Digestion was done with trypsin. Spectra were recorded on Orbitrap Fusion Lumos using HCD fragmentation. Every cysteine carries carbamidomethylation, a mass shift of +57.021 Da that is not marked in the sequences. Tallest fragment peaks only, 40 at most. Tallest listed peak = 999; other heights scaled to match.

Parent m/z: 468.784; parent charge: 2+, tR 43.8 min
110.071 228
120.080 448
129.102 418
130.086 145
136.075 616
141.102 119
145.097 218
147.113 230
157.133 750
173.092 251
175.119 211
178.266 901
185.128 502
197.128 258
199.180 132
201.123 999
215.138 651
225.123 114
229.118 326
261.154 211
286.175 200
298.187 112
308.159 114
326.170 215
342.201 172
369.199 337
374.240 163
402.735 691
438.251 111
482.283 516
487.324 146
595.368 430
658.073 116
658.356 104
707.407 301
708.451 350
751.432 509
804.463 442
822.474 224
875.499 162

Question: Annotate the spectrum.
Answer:
175.12  y1+ +R
369.20  y3+ +GH
482.28  y4+ +I
595.37  y5+ +L
298.19  y5++
708.45  y6+ +L
229.12  b2+ +DI
342.20  b3+ +L
201.12  a2+
110.07  imm. H

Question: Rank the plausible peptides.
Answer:
  DILLIGHR (prob. 0.99)